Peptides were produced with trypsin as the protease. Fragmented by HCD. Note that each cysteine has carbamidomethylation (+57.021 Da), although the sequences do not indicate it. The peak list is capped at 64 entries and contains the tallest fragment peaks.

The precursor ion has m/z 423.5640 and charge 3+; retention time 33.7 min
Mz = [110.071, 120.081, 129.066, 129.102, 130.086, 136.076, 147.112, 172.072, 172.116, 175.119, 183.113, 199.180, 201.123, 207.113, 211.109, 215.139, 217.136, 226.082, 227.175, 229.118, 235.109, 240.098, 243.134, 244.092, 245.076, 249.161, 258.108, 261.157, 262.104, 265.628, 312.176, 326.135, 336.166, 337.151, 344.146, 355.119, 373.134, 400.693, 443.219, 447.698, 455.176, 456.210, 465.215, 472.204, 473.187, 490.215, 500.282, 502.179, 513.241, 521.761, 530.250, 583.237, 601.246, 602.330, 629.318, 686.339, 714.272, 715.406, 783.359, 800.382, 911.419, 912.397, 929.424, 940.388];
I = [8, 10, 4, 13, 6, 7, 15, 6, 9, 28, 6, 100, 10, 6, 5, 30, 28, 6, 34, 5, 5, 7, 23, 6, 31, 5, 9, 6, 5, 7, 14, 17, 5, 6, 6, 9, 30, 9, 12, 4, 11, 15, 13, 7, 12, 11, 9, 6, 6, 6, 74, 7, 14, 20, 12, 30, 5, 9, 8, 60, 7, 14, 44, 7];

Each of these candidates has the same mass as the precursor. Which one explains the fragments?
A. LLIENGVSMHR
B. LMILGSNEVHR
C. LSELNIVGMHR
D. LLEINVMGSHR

A, sequence LLIENGVSMHR. Matched b and y ions: 13 for A, 2 for B, 4 for C and 7 for D.

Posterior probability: 99%
Ion assignments:
m/z 110.071: Imm-H
m/z 172.072: int(NG)
m/z 175.119: y1
m/z 199.180: a2
m/z 215.139: int(IE-CO)
m/z 226.082: int(EN-H2O)
m/z 227.175: b2
m/z 243.134: int(IE)
m/z 244.092: int(EN)
m/z 265.628: y4++
m/z 312.176: y2
m/z 400.693: y7++
m/z 443.219: y3
m/z 456.210: y8-H2O++
m/z 465.215: y8++
m/z 513.241: y9-NH3++
m/z 521.761: y9++
m/z 530.250: y4
m/z 629.318: y5
m/z 686.339: y6
m/z 783.359: y7-NH3
m/z 800.382: y7
m/z 911.419: y8-H2O
m/z 912.397: y8-NH3
m/z 929.424: y8